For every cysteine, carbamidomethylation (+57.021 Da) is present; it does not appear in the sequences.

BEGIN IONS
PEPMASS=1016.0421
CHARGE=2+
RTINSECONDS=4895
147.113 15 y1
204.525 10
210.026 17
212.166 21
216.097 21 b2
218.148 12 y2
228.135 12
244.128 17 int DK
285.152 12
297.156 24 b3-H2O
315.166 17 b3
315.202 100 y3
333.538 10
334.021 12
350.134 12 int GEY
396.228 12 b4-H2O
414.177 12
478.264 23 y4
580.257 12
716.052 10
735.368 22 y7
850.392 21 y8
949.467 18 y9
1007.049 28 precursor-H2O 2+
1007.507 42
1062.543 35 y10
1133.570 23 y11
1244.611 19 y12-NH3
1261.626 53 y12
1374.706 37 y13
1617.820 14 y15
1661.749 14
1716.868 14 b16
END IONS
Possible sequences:
* QSVVDKIQALVDAGEYPAK	near certain, 99%
PTMs: none
Formula: C90H147N23O30
Calculated mass: 2030.0684 Da
Mass error: +0.6 ppm
Explained intensity: 75%
Bond coverage: 14 of 18
Precursor neutral mass: 2030.070 Da
Residues whose order the peaks leave open: Q1-S2, D5-K6, A13-E15

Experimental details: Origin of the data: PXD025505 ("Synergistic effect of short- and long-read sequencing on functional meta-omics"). Conditions of this sample: organism: human gut metagenome; material: feces; clinical group: healthy; extract: protein fraction from sequential DNA/RNA/protein extraction, in-gel tryptic digest. The protease used was trypsin. Data acquired on Q Exactive HF.